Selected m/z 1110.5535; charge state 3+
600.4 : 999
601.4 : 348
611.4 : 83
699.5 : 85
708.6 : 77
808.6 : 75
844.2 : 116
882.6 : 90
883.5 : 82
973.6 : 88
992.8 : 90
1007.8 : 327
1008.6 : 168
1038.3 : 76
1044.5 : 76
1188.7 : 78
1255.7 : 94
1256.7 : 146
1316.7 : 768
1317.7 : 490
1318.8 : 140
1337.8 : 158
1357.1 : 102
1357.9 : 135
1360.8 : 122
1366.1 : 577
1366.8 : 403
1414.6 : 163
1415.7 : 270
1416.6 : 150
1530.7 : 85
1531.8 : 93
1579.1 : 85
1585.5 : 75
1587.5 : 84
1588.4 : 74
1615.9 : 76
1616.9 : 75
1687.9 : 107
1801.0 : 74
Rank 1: (tmtpro)-LQQLDAQSQPMAALDC(cam)PDSQEVPNTLR
Confidence: probable
Close rivals: none in contention
Modifications: a TMTpro tag on the N-terminus and carbamidomethylation on C16; Molecular formula: C133[13C]7H230N38[15N]2O49S2; Theoretical neutral mass: 3328.6352 Da; Intensity explained: 52%; Bond coverage: 11 of 26; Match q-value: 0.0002; Source protein: Spectrin beta chain, non-erythrocytic 5 (SPTBN5, Q9NRC6); Residues: 1158-1184
Ions assigned:
- y5+, 600.4
- y5+ isotope, 601.4
- y6+, 699.5
- y12++, 708.6
- b12++, 808.6
- b13++, 844.2
- b6+, 973.6
- y18++, 1007.8
- b16++, 1038.3
- b8+, 1188.7
- y11+, 1255.7
- b22++, 1366.1
- b23++, 1414.6
- y12+, 1415.7
- y12+ isotope, 1416.6
- y13+, 1530.7
- y13+ isotope, 1531.8
- b12+, 1615.9
- b12+ isotope, 1616.9

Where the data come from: Sample source (organism): Homo sapiens. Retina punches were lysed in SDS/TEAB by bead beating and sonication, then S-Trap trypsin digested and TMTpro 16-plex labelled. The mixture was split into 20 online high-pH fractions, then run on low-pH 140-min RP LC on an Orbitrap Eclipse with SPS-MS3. The sample: material: retina (macular punch inferior to fovea); mixed in multiplex: post-mortem interval 12 h and 18 h, 7 donors; fraction: high pH fraction 21% acetonitrile. The protein sample was treated with trypsin for digestion. Data were collected with CID fragmentation on Orbitrap Eclipse. The fragment scans are low resolution (about ±0.5 m/z).